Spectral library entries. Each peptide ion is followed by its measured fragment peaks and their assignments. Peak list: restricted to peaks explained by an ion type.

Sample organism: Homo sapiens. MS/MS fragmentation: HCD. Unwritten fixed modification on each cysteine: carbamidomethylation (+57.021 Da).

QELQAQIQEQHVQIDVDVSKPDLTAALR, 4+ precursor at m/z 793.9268
101.072 / 25 = a1,
102.056 / 7 = immonium E,
110.072 / 12 = immonium H,
175.120 / 12 = y1,
200.104 / 15 = internal-QA,
213.089 / 14 = internal-PD,
216.136 / 33 = internal-SK,
230.115 / 23 = a2,
240.099 / 13 = b2-H2O,
241.082 / 12 = b2-NH3,
242.151 / 29 = internal-LQ,
258.110 / 38 = b2,
313.190 / 8 = internal-LQA,
326.173 / 8 = internal-PDL,
353.185 / 10 = b3-H2O,
354.167 / 22 = b3-NH3,
371.194 / 22 = b3,
428.750 / 12 = y8++,
482.227 / 18 = b4-NH3,
492.798 / 10 = y9++,
553.263 / 16 = b5-NH3,
585.848 / 10 = y11++,
644.415 / 11 = y6,
692.896 / 8 = y13++,
693.398 / 9 = y13++ iso1,
745.404 / 7 = y20+++,
788.087 / 10 = y21+++,
789.424 / 59 = prec-H2O++++,
789.672 / 77 = prec-NH3++++,
789.920 / 66 = prec-NH3++++ iso1,
825.782 / 24 = y22+++,
856.493 / 100 = y8,
862.474 / 8 = y16-NH3++,
868.465 / 15 = y23+++,
870.991 / 10 = y16++,
892.147 / 37 = y24+++,
920.519 / 9 = y17++,
934.828 / 10 = y25+++,
935.483 / 10 = b16-H2O++,
972.533 / 13 = y26+++,
984.580 / 11 = y9,
989.049 / 9 = y18++,
992.994 / 10 = b17-H2O++,
1071.625 / 15 = y10
Certainty: 99%

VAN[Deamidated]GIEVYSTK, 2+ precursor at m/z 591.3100
129.102 / 5 = y1-H2O,
136.076 / 19 = immonium Y,
143.118 / 100 = a2,
147.113 / 7 = y1,
171.113 / 43 = b2,
248.160 / 3 = y2,
258.145 / 3 = a3,
286.140 / 14 = b3,
335.193 / 13 = y3,
343.159 / 5 = b4,
415.182 / 6 = internal-N[Deamidated]GIE,
498.256 / 18 = y4,
597.325 / 12 = y5,
708.359 / 3 = y6-H2O,
726.366 / 26 = y6,
896.472 / 13 = y8,
993.490 / 3 = y9-H2O,
1011.499 / 46 = y9
Certainty: 90%